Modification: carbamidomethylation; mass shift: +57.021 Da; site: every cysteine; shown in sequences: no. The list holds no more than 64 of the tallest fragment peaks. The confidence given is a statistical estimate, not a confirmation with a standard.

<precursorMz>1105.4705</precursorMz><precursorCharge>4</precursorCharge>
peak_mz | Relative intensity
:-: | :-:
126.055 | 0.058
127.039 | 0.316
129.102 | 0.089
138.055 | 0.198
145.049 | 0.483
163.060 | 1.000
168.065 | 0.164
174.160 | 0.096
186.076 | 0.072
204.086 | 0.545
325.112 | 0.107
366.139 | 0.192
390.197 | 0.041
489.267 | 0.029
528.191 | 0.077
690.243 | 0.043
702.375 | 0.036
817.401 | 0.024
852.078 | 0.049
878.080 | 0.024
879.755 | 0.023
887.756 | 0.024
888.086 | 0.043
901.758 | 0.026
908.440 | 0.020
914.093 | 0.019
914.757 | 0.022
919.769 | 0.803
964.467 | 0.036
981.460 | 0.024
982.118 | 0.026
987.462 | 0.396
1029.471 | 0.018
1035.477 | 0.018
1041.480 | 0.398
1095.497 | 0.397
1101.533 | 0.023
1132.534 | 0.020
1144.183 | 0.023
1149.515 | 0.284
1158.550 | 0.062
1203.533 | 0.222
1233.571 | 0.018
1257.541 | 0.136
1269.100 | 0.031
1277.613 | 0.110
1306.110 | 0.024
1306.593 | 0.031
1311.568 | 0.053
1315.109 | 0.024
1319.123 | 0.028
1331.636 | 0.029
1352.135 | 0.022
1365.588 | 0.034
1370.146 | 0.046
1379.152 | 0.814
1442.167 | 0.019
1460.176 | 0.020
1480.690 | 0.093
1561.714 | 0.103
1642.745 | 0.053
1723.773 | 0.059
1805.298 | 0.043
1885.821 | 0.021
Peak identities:
| m/z | ion |
|---|---|
| 390.197 | y4 |
| 489.267 | y5 +V |
| 702.375 | y7 +NV |
| 817.401 | y8 +D |
| 964.467 | y9 +F |
| 1101.533 | y10 +H |
| 1158.550 | y11 +G |
| 908.440 | y18²⁺ |
| 129.102 | y1-H2O |
| 138.055 | oxonium HexNAc fragment |
| 168.065 | oxonium HexNAc-2H2O |
| 186.076 | oxonium HexNAc-H2O |
| 204.086 | oxonium HexNAc |
| 366.139 | oxonium HexHexNAc |
| 528.191 | oxonium Hex2HexNAc |
| 852.078 | Y0³⁺ |
| 919.769 | Y1³⁺ |
| 987.462 | Y2³⁺ |
| 1041.480 | Y3³⁺ |
| 1095.497 | Y4³⁺ |
| 1149.515 | Y5³⁺ |
| 1277.613 | Y0²⁺ |
| 1379.152 | Y1²⁺ |
| 1480.690 | Y2²⁺ |
| 1561.714 | Y3²⁺ |
| 1642.745 | Y4²⁺ |
| 1723.773 | Y5²⁺ |
Peptide: KYFGN(HexNAc2Hex9)ETASAEVVGHFDNVVGADK (90%)
Intensity explained: 62%; Residues whose order the peaks leave open: K1-E6, T7-V13, N18-V19, G21-K24

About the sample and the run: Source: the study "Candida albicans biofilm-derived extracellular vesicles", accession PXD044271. Species of origin: Candida albicans. Biofilm EVs (20 µg protein) lysed in SDS with sonication, TCA precipitated, SP3 bead cleanup, DTT/IAA, Trypsin/Lys-C digestion; nanoLC (PepMap C18) coupled to Q Exactive, data-dependent MS/MS, Mascot search against Swiss-Prot Fungi. Experimental condition: strain: SC5314; material: biofilm-derived extracellular vesicles; medium: RPMI 1640 with HEPES; time: 48 h biofilm growth. Digestion protease: trypsin. The instrument in this experiment was Q Exactive HF.